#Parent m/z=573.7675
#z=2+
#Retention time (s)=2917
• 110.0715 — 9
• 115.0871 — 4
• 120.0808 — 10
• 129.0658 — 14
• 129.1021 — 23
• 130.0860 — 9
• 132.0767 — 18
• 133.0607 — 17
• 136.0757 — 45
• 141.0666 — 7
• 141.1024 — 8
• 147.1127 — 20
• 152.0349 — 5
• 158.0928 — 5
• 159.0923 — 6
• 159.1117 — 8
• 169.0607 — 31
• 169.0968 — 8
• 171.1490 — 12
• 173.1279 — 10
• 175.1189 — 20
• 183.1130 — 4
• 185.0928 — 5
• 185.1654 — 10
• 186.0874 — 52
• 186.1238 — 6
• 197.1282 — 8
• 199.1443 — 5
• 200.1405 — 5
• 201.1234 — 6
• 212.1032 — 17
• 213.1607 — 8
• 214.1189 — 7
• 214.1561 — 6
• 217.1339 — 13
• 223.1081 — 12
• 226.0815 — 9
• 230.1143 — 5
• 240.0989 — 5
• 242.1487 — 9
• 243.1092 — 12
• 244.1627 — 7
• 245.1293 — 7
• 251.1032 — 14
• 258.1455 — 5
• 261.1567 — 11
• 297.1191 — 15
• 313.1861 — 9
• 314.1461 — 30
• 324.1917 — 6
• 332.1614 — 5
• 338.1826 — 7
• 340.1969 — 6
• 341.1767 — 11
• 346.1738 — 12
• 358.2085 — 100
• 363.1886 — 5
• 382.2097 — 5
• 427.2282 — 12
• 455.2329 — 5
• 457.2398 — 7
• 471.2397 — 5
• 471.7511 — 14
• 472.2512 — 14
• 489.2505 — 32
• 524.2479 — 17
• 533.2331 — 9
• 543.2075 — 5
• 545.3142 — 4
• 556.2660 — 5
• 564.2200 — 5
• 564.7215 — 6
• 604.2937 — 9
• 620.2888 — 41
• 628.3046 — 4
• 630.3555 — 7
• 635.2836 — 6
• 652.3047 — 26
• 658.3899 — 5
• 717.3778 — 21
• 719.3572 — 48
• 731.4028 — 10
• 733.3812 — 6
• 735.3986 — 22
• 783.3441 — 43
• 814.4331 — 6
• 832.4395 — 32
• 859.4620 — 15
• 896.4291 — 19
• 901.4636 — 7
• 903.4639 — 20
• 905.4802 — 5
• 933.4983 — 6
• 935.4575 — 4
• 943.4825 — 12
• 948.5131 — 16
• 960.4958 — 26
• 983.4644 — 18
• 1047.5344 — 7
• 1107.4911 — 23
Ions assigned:
- imm. Y, 136.0757
- y1-NH3, 158.0928
- y1, 175.1189
- a2, 223.1081
- b2, 251.1032
- y2, 338.1826
- b3-H2O, 346.1738
- y4, 524.2479
- y5-NH3, 635.2836
- y5, 652.3047
- y6, 783.3441
- y7, 896.4291
- y8, 983.4644
Candidate peptides:
1. YSIMQGEYR	confident
Modifications: none | Calculated mass: 1145.5175 Da | Source protein: Cadherin-5 (Cdh5, F1M7E5) | Position in protein: 285-293 | Taxon: Rattus norvegicus | Neutral mass: 1145.520 Da

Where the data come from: Source organism: Rattus norvegicus. Experimental condition: strain: BXH6 recombinant inbred; material: liver; genotype: Tuft1 nonsense mutant. Proteolysis: trypsin. The peptide ions were fragmented by HCD; the mass spectrometer was Orbitrap Exploris 480.